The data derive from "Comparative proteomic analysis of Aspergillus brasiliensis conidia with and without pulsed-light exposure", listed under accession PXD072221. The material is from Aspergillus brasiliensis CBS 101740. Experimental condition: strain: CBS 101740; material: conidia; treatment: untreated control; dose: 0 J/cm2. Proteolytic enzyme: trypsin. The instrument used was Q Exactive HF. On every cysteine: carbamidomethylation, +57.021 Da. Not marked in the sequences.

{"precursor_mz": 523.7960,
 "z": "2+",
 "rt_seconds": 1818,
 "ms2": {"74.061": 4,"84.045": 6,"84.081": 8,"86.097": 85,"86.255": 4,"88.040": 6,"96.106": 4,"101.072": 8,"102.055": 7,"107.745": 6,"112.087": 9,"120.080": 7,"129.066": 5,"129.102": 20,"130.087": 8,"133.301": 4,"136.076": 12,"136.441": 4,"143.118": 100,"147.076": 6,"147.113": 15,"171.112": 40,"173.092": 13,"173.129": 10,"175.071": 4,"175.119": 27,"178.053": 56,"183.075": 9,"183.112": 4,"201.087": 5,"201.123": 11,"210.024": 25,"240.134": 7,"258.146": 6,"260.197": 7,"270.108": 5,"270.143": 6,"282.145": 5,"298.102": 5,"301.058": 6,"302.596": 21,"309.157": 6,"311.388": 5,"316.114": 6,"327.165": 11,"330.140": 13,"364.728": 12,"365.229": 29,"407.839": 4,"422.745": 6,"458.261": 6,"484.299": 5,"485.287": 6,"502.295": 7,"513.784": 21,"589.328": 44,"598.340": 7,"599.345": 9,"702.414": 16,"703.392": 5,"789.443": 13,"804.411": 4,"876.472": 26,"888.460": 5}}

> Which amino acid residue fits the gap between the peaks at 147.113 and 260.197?
A gap of 113.084 fits leucine or isoleucine (L/I), residue mass 113.084.

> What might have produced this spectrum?
1. GLSSISNQIK [99%]

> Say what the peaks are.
{"y1+": 147.11, "y2+": 260.20, "y4+": 502.30, "y5+": 589.33, "y6+": 702.41, "y7+": 789.44, "y8+": 876.47, "b2+": 171.11, "b3+": 258.15, "b5+": 458.26, "y1-H2O+": 129.10, "y1-NH3+": 130.09, "b3-H2O+": 240.13, "b4-H2O+": 327.17, "a2+": 143.12, "int. SS-CO": 147.08, "int. LS-CO": 173.13, "int. SS": 175.07, "int. LS-H2O": 183.11, "int. LS": 201.12, "int. SNQ": 330.14, "immonium Q-NH3": 84.05, "immonium K-NH3": 84.08, "immonium L/I": 86.10, "immonium Q": 101.07}

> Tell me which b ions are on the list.
b2, b3 and b5.

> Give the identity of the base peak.
The ion at m/z 143.118 is a2+, corresponding to the first 2 residues (GL), charge 1+, minus CO.

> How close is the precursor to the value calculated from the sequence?
m/z (calc) = 523.7957; error = +0.6 ppm.

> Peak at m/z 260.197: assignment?
m/z 260.197 is due to y2+, that is, the last 2 residues (IK), charge 1+.